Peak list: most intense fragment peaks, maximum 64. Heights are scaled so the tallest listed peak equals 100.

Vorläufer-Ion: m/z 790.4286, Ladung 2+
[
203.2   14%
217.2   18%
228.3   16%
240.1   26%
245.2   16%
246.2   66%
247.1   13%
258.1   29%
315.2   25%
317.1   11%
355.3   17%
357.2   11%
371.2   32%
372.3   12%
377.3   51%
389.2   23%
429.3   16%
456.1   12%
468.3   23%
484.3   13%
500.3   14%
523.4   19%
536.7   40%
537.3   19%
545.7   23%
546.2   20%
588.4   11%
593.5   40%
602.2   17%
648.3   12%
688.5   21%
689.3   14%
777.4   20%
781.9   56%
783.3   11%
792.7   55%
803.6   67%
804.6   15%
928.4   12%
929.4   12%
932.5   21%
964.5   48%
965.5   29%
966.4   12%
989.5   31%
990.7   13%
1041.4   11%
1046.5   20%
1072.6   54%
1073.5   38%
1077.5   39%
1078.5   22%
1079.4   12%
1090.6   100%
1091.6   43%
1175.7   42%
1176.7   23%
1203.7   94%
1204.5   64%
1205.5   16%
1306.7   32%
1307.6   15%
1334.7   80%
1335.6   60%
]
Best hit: RVVIGYDEGTIMVK
ID confidence: 0.99
Elemental formula: C70H118N18O21S
Calculated monoisotopic mass: 1578.8440 Da
Precursor error: -0.8 ppm
Explained intensity: 50%
Bonds covered: 9 of 13
Measured neutral mass: 1578.843 Da
Assigned peaks: y2 (246.2), y3 (377.3), y6 (648.3), y7 (777.4), y7^2 (389.2), b3 (355.3), b4 (468.3), b6 (688.5), b7 (803.6), b8 (932.5), b9 (989.5), b10 (1090.6), b11 (1203.7), b12 (1334.7), b10-H2O (1072.6), a2 or y2-H2O (228.3), b7 13C (804.6), b9 13C (990.7), b10-H2O 13C (1073.5), b10 13C (1091.6), b11 13C (1204.5), b12 13C (1335.6)

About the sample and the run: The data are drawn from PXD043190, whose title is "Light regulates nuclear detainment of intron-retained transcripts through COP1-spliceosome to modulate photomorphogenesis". The sample was sourced from Arabidopsis thaliana. Experimental condition: genotype: DCS6 overexpression (YFP tag); treatment: immunoprecipitation bait DCS6 (YFP tag). The digestion used trypsin. Instrument = Orbitrap Fusion; fragmentation = HCD. The fragment scans are low resolution (about ±0.5 m/z).